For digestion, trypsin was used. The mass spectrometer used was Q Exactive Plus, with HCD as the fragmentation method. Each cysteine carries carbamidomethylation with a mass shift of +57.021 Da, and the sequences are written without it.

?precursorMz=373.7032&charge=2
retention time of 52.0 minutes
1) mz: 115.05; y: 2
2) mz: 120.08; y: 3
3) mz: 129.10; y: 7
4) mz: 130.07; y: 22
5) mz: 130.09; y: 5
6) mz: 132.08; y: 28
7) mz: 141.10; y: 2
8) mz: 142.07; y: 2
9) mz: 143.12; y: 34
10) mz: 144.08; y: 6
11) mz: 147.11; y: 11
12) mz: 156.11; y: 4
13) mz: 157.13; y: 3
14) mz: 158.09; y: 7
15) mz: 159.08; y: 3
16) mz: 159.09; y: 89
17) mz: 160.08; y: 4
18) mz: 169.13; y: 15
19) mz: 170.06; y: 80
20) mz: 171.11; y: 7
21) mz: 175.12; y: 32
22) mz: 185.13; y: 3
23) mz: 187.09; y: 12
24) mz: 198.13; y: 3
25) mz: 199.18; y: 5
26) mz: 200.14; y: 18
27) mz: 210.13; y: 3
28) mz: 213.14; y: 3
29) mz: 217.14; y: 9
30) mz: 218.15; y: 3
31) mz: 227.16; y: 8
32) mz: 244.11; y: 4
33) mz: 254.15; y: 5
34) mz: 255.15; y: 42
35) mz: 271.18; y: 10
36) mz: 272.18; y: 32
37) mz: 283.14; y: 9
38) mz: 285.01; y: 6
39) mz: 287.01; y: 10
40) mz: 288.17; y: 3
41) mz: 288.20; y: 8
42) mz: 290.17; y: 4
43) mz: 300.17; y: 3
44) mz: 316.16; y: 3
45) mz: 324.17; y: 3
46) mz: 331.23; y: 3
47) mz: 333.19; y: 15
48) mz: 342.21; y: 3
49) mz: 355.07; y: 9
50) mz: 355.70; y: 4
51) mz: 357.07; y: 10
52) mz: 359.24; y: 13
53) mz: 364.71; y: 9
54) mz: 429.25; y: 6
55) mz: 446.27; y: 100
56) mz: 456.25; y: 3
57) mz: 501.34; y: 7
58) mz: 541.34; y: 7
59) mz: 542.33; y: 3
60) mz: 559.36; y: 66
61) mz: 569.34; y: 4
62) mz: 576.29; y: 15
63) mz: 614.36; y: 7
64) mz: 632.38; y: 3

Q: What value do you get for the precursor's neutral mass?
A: Mass (neutral) 745.392 Da, computed as (m/z − 1.00728) × 2.

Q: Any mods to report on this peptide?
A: No modifications to list.

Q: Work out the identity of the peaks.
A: y1 +R at 175.12, y2 +L at 288.20, y3 +A at 359.24, y5 +CG at 576.29, b2 +AV at 171.11, y1-NH3 at 158.09, y2-NH3 at 271.18, y3-NH3 at 342.21, a2 at 143.12

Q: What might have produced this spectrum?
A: {"AVCGALR": "fairly confident, 95%"}

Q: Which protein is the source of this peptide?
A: Plakophilin-2 (PKP2, Q99959), residues 414 to 420.

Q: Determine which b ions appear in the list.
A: b2.

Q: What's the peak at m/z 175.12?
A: The signal at m/z 175.12 is annotated y1: the last residue (R), charge 1+.